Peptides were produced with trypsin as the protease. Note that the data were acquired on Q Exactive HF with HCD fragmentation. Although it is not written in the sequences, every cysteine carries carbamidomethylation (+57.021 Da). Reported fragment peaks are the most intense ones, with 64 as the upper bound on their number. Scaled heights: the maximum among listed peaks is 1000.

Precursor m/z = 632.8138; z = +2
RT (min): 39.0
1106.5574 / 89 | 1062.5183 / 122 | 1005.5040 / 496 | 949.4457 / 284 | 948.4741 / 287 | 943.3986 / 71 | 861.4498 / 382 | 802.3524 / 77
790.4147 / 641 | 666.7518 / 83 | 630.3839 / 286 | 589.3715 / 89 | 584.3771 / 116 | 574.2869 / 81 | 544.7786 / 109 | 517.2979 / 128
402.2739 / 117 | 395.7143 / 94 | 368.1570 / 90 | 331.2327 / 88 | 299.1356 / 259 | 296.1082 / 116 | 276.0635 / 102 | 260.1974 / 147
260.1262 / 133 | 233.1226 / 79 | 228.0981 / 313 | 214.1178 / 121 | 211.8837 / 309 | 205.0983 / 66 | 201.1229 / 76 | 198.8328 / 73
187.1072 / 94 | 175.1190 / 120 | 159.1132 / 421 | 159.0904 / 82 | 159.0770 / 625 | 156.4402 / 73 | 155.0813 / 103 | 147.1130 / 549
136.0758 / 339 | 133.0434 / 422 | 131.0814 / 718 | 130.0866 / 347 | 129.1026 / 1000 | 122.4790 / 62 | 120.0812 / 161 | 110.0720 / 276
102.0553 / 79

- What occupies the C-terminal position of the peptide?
  Lysine, written K.

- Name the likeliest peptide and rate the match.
  SATGSACIDAAIK
Match confidence: 0.99

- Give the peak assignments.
  129.1026 -> y1-18, 130.0866 -> y1-17, 131.0814 -> a2, 133.0434 -> C(cam) immonium, 147.1130 -> y1, 159.0770 -> b2, 260.1262 -> b3, 260.1974 -> y2, 299.1356 -> b4-18, 331.2327 -> y3, 395.7143 -> y7^2+, 402.2739 -> y4, 517.2979 -> y5, 544.7786 -> y11-18^2+, 630.3839 -> y6, 790.4147 -> y7, 861.4498 -> y8, 948.4741 -> y9, 1005.5040 -> y10, 1106.5574 -> y11

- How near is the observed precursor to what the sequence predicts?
  From the calculated m/z, 632.8137, an error of +0.1 ppm follows.

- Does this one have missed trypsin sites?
  Missed sites: 0.

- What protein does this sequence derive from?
  4-aminobutyrate aminotransferase (gabT, Q185U6), residues 113 to 125.

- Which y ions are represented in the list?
  y1, y2, y3, y4, y5, y6, y7, y8, y9, y10 and y11.